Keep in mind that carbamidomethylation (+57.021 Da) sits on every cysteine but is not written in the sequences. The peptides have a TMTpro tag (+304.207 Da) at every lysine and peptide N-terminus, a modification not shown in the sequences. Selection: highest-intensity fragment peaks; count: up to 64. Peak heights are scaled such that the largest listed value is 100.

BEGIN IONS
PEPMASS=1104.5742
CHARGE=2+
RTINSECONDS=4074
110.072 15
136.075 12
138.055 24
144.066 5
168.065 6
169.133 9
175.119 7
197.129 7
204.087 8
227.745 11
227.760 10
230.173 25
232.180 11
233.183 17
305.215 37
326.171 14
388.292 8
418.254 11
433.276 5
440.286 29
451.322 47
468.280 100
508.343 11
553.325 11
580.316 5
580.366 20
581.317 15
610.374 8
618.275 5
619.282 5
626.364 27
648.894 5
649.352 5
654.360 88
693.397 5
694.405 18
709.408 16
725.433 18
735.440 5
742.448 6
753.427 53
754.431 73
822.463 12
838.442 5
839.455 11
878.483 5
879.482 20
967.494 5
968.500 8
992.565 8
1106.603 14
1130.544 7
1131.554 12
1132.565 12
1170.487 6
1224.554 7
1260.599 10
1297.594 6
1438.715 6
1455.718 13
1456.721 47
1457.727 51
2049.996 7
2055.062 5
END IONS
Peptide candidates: {"YWVPVEYEEEEK": "99%"}
Share of listed intensity explained: 46%
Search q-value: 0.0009
Measured neutral mass: 2207.134 Da
Residues whose order the peaks leave open: P4-Y7
Labelled peaks:
136.075  Imm-Y
169.133  int. VP-CO
197.129  int. VP
305.215  intact tag
326.171  int. PVE
440.286  a1
451.322  y1
468.280  b1
580.366  y2
618.275  int. PVEYE
626.364  a2
654.360  b2
709.408  y3
725.433  a3
753.427  b3
838.442  y4
967.494  y5
1455.718  y9

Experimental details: The sample was prepared from Homo sapiens. The sample: material: cells. Proteins were cut into peptides with trypsin. Fragmented by HCD.